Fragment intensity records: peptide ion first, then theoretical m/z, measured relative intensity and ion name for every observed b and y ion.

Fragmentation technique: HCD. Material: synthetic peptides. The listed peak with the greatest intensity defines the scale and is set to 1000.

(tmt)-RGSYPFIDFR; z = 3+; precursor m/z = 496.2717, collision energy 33
322.187 1000 [y2]
583.314 630 [b8++]
469.258 130 [b6++]
395.724 110 [b5++]
175.119 70 [y1]
347.198 60 [b4++]
397.713 40 [y6++]
525.800 40 [b7++]
550.298 40 [y4]
697.367 40 [y5]
794.420 40 [y6]
265.666 30 [b3++]
437.214 30 [y3]
693.388 30 [b4]
937.509 20 [b6]
193.639 10 [b1++]

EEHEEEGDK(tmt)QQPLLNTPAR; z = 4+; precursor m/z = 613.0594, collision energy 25
784.855 1000 [b11++]
558.299 567 [y5]
671.383 567 [y6]
881.520 500 [y8]
523.572 433 [b11+++]
720.826 333 [b10++]
441.264 300 [y8++]
656.796 300 [b9++]
889.923 233 [b13++]
480.886 200 [b10+++]
555.923 167 [b12+++]
343.209 133 [y3]
444.257 100 [y4]
438.200 67 [b9+++]
478.167 67 [b8++]
593.618 67 [b13+++]
631.313 67 [b14+++]
703.010 67 [b16+++]
946.465 33 [b14++]
955.328 33 [b8]

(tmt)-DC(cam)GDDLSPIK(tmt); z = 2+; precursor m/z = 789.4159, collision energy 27
792.303 1000 [b5]
786.529 770 [y5]
586.413 640 [y3]
376.276 580 [y1]
677.276 540 [b4]
901.556 440 [y6]
992.419 400 [b7]
673.445 260 [y4]
345.197 240 [b1]
1202.556 240 [b9]
905.387 220 [b6]
1233.635 110 [y9]
505.228 80 [b2]
1073.604 60 [y8]
562.249 40 [b3]

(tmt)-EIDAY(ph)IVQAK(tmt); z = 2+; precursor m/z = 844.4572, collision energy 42
359.213 1000 [b1]
587.324 950 [b3]
376.276 610 [y1]
447.313 470 [y2]
658.361 470 [b4]
901.391 390 [b5]
575.371 320 [y3]
472.297 260 [b2]
674.440 250 [y4]
1014.475 150 [b6]
787.524 100 [y5]
1113.543 70 [b7]
1101.591 50 [y7]
1030.554 20 [y6]
1216.618 20 [y8]
1241.602 20 [b8]

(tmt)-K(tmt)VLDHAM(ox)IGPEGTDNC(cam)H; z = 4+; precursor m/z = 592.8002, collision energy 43
457.807 1000 [b4++]
526.337 300 [b5++]
351.227 170 [b5+++]
156.077 160 [y1]
561.855 130 [b6++]
316.107 40 [y2]
374.906 40 [b6+++]
400.294 40 [b3++]
423.918 40 [b7+++]
343.752 30 [b2++]
430.150 30 [y3]
703.246 30 [y6]
914.608 30 [b4]
294.218 20 [b1++]
545.177 20 [y4]
587.428 20 [b1]
635.373 20 [b7++]
686.497 10 [b2]
832.289 10 [y7]
929.342 10 [y8]

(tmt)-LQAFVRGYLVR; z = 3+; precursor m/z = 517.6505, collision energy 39
175.119 1000 [y1]
542.350 440 [b3]
639.382 400 [b9++]
582.840 340 [b8++]
689.418 300 [b4]
607.356 290 [y5]
471.313 240 [b2]
688.916 160 [b10++]
343.254 140 [b1]
604.849 120 [y10++]
472.798 110 [b6++]
387.271 80 [y3]
501.308 70 [b7++]
274.187 60 [y2]
540.819 50 [y9++]
550.335 50 [y4]
788.487 40 [b5]
382.232 30 [y6++]
431.767 30 [y7++]
505.301 30 [y8++]

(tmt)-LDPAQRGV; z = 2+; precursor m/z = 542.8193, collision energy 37
627.357 1000 [y6]
458.281 880 [b2]
626.371 120 [b4]
455.769 80 [b6++]
343.254 70 [b1]
314.182 50 [y6++]
754.430 50 [b5]
175.108 40 [y2]
555.334 40 [b3]
742.384 40 [y7]
331.209 20 [y3]
484.280 20 [b7++]

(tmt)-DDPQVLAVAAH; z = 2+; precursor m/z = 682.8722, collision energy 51
156.077 1000 [y1]
460.224 830 [b2]
685.335 420 [b4]
345.197 200 [b1]
227.114 150 [y2]
784.404 150 [b5]
557.277 70 [b3]
298.151 40 [y3]
897.488 40 [b6]
968.525 10 [b7]

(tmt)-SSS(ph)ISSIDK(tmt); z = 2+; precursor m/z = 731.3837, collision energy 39
376.276 1000 [y1]
691.419 800 [y4]
317.202 320 [b1]
778.451 190 [y5]
404.234 180 [b2]
604.387 100 [y3]
891.535 80 [y6]

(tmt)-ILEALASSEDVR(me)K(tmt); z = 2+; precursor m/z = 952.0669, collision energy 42
343.254 1000 [b1]
645.461 870 [y3]
585.381 670 [b3]
376.276 530 [y1]
656.418 440 [b4]
456.338 390 [b2]
769.502 250 [b5]
1258.673 130 [b10]
1560.879 130 [y12]
840.539 120 [b6]
1134.632 110 [y8]
1318.753 110 [y10]
1063.594 70 [y7]
1447.795 70 [y11]
1247.716 60 [y9]
546.393 50 [y2]

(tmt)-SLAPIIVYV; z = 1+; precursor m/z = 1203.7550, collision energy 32
501.323 1000 [b3]
824.544 630 [b6]
711.460 620 [b5]
430.286 440 [b2]
923.613 420 [b7]
317.202 170 [b1]
598.376 160 [b4]
1086.676 130 [b8]
281.150 30 [y2]
703.439 20 [y6]